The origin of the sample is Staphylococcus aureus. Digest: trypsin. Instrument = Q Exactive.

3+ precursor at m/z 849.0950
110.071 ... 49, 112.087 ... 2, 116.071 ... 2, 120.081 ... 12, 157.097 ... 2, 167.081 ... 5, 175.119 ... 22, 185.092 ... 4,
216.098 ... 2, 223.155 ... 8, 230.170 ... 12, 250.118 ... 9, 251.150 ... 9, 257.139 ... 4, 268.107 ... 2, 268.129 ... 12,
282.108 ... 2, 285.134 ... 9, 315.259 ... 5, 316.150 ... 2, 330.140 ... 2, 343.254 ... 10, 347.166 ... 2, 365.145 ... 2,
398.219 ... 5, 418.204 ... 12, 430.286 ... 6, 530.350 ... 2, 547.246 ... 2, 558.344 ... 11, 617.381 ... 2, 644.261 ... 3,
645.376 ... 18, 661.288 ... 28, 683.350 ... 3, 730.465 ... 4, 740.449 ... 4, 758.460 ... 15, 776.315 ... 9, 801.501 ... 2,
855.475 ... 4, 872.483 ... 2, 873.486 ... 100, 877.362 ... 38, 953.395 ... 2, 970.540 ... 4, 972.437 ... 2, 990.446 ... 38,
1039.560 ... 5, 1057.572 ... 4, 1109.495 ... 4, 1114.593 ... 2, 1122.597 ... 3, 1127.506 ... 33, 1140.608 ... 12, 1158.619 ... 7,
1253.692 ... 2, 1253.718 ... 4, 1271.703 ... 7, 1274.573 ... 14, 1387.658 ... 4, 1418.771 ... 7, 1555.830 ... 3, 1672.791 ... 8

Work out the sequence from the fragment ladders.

Precursor m/z = 849.0950, charge = 3+, neutral mass = 2544.263 Da.

y series, C-terminal end first, starting from the mass of water plus a proton (19.018):
y1 175.119: +156.101 = R
y3 347.166: +172.047 = tentatively D + G, order unknown
y4 418.204: +71.038 = A
y5 547.246: +129.042 = E
y6 661.288: +114.042 = N
y7 776.315: +115.027 = D
y8 877.362: +101.047 = T
y9 990.446: +113.084 = L/I
y10 1127.506: +137.060 = H
y11 1274.573: +147.067 = F
y12 1387.658: +113.085 = L/I
y(n) 1672.791: +285.133 = tentatively E + R, or V + W, order unknown
Last y ion to whole peptide (MH+): 872.48 = an unassigned stretch

Reading from the N-terminal end, the b series starts at a proton (1.007):
b1 343.254: +342.247 = L/I with the terminal +229.16
b2 430.286: +87.032 = S
b3 558.344: +128.058 = Q
b4 645.376: +87.032 = S
b5 758.460: +113.084 = L/I
b6 873.486: +115.026 = D
b7 970.540: +97.054 = P
b8 1057.572: +87.032 = S
b9 1158.619: +101.047 = T
b10 1271.703: +113.084 = L/I
b11 1418.771: +147.068 = F
b12 1555.830: +137.059 = H

Sequence with mass gaps: (tmt)-LSQSLDPSTLFHLTDNEA<172.047>R. Read L as L or I.

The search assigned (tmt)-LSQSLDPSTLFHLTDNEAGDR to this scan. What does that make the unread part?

172.047 = GD (calculated 172.048)
Total: 2544.266 Da calculated, 2544.263 Da from the precursor.

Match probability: 99%
Fragment matches:
immonium H	110.07
immonium R-NH3	112.09
immonium F	120.08
int(PS-CO)	157.10
int(PS-H2O)	167.08
y1	175.12
int(PS)	185.09
int(SQ)	216.10
int(HL-CO)	223.16
intact tag	230.17
int(HL)	251.15
int(FH-CO)	257.14
int(FH)	285.13
a1	315.26
int(SLD)	316.15
y3-NH3	330.14
b1	343.25
y3	347.17
int(LFH)	398.22
y4	418.20
b2	430.29
a3	530.35
y5	547.25
b3	558.34
a4	617.38
y6-NH3	644.26
b4	645.38
y6	661.29
int(PSTLFH)	683.35
a5	730.47
b5-H2O	740.45
b5	758.46
y7	776.32
b6-H2O	855.48
b6	873.49
y8	877.36
b7	970.54
y9-H2O	972.44
y9	990.45
b8-H2O	1039.56
b8	1057.57
y10-H2O	1109.50
y10	1127.51
b9-H2O	1140.61
b9	1158.62
b10-H2O	1253.69
b10	1271.70
y11	1274.57
y12	1387.66
b11	1418.77
b12	1555.83
y15	1672.79